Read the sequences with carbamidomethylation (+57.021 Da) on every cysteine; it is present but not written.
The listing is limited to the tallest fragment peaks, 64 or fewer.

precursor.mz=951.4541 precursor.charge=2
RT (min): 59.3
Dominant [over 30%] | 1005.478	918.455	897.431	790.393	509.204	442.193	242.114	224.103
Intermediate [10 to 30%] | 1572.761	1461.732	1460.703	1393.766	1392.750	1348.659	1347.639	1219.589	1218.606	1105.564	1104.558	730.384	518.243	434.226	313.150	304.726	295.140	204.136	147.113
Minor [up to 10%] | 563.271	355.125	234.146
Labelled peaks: 147.113 [y1], 234.146 [y2], 434.226 [y4], 563.271 [y5], 790.393 [y7], 918.455 [y9], 1005.478 [y10], 1104.558 [y11], 1218.606 [y12], 1347.639 [y13], 242.114 [b2], 313.150 [b3], 442.193 [b4], 897.431 [b8], 224.103 [b2-H2O], 295.140 [b3-H2O], 1105.564 [y11 isotope]
Peptide call: [Acetyl]-AQAELENVSGALNEAESK (0.85); or anything else (0.15)
Elemental formula: C78H128N22O33
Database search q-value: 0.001
Protein: Myosin-14 (MYH14, Q7Z406)
Protein's organism: Homo sapiens
Observed mass: 1900.894 Da
Order not shown by the fragments: A1-Q2, G10-A11, L12-N13, A15-E16

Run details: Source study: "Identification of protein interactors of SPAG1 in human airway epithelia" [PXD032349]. Organism(s): Homo sapiens. Digestion enzyme: trypsin. Measured on Q Exactive HF (HCD).